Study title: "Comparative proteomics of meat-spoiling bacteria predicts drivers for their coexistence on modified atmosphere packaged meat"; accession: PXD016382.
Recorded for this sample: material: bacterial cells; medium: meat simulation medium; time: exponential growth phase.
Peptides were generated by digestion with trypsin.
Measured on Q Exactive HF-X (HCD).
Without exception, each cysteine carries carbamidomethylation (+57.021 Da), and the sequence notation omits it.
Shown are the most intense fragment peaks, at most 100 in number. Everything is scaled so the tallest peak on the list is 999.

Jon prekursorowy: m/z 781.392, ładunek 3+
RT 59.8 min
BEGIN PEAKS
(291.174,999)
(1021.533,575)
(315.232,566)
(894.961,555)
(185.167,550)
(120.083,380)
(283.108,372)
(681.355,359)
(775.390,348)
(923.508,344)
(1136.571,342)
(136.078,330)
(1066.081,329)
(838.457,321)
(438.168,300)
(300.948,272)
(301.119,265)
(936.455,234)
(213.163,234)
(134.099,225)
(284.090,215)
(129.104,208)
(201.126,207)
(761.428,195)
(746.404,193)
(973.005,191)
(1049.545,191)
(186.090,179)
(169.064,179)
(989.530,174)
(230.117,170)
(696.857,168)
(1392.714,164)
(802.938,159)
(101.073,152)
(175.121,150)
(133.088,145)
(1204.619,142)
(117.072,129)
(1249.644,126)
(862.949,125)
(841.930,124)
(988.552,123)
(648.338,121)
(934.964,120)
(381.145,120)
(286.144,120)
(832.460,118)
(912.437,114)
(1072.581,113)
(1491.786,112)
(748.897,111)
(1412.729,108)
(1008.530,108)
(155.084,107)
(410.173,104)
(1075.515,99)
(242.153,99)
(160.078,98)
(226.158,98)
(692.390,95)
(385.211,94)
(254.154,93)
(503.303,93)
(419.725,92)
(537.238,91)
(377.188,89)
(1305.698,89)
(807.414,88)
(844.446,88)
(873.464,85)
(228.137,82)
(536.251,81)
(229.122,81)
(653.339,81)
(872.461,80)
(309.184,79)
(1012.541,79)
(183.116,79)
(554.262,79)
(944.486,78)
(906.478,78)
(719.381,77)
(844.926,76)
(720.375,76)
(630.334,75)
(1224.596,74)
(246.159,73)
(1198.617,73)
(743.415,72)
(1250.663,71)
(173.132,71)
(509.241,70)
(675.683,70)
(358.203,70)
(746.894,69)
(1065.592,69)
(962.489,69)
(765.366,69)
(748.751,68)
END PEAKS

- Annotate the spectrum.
  y1 = 175.12 | y5 = 692.39 | y6 = 807.41 | y7 = 936.46 | y8 = 1049.55 | y9 = 1136.57 | y11 = 1412.73 | y14²⁺ = 894.96 | y15²⁺ = 944.49 | y16²⁺ = 973.01 | y17²⁺ = 1021.53 | y17³⁺ = 681.36 | b2 = 186.09 | b3 = 301.12 | b6 = 554.26 | y6-CH4SO = 743.42 | y7-CH4SO = 872.46 | y9-CH4SO = 1072.58 | y17-CH4SO²⁺ = 989.53 | b2-NH3 = 169.06 | b3-H2O = 283.11 | b3-NH3 = 284.09 | b4-NH3 = 381.15 | b5-NH3 = 438.17 | b6-H2O = 536.25 | b6-NH3 = 537.24 | b8-H2O = 765.37 | b9-H2O = 912.44 | b19-H2O²⁺ = 1075.52 | a1 = 101.07 | parent-H2O³⁺ = 775.39 | int PGV = 254.15 | int TQF = 377.19 | int PGVTQF = 630.33 | imm F = 120.08 | imm Y = 136.08 | y7-CH4SO iso1 = 873.46

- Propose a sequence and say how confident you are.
  QGDPGVTQFYLSLEDELM(ox)KR, 99%